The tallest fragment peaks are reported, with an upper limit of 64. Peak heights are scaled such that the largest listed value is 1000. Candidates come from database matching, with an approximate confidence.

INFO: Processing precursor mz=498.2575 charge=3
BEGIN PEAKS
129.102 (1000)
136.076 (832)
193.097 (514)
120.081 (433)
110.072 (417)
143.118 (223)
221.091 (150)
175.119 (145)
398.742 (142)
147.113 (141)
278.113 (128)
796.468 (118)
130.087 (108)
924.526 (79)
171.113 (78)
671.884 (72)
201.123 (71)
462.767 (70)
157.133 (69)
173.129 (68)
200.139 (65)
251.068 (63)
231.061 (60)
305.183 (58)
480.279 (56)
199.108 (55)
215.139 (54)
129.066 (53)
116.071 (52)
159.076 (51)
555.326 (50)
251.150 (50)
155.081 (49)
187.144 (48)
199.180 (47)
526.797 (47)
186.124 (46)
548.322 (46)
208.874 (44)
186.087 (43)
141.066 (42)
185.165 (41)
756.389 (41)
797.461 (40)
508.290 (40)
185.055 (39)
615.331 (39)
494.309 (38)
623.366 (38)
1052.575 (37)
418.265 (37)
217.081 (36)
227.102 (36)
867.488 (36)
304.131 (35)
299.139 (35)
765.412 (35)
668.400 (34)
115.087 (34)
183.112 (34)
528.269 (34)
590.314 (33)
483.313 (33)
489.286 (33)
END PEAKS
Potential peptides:
#1 GYGYGAGAGALHLTGK, 0.99
Mods: none | Formula: C67H101N19O20 | Calculated monoisotopic mass: 1491.7470 Da | Explained intensity: 66% | Backbone bonds with an ion: 10 of 15 | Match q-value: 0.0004 | Protein: LIM zinc-binding domain-containing protein (PMEA_00001445, A0AAU9WCW3) | Residues: 179-194 | Residues the ladder does not order: G1-Y2, G5-A6, G7-A8, G9-A10, T14-G15
Peak annotations: 129.102 is y1-H2O+; 136.076 is immonium Y; 193.097 is a2+; 110.072 is immonium H; 221.091 is b2+; 398.742 is y8++; 147.113 is y1+; 278.113 is b3+; 796.468 is y8+; 130.087 is y1-NH3+; 924.526 is y10+; 201.123 is y4-NH3++; 462.767 is y10++; 305.183 is y3+; 215.139 is int(LT); 129.066 is int(GA); 159.076 is int(TG); 555.326 is y5+; 251.150 is int(LH); 187.144 is int(LT-CO); 526.797 is y12++; 186.124 is y2-H2O+; 186.087 is int(GAG); 141.066 is int(TG-H2O); 1052.575 is y12+; 418.265 is y4+; 668.400 is y6+; 489.286 is y11-H2O++

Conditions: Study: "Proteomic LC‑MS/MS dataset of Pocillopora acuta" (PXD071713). Species of origin: Pocillopora acuta. For digestion, trypsin was used. Spectra were recorded on Q Exactive HF using HCD fragmentation.